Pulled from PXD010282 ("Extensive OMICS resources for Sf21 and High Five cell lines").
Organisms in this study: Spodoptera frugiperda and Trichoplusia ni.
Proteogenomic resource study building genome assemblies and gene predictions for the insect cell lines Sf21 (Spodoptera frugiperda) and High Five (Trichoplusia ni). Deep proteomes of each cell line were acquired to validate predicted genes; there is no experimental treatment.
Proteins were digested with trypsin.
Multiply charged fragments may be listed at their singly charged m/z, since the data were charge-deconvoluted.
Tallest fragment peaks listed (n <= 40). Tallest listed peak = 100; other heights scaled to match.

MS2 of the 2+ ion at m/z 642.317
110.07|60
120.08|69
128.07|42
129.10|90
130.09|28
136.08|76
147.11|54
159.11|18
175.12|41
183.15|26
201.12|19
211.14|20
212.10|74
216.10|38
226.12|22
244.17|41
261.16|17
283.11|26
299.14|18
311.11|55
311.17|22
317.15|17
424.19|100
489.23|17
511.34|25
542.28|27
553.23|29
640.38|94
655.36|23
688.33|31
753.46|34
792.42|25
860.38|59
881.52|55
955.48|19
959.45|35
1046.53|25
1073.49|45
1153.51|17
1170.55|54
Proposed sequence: IPNVGDYYNTK
Est. probability: 0.99
Modified residues: none
Elemental formula: C58H86N14O19
Theoretical neutral mass: 1282.6194 Da
Matched intensity: 35%
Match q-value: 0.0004
Annotation: 129.10 y(1)-H2O, 130.09 y(1)-NH3, 136.08 imm Y, 147.11 y(1), 183.15 a(2), 211.14 b(2), 311.17 int. PNV, 688.33 y(5), 860.38 y(7), 959.45 y(8), 1073.49 y(9), 1153.51 y(10)-NH3, 1170.55 y(10)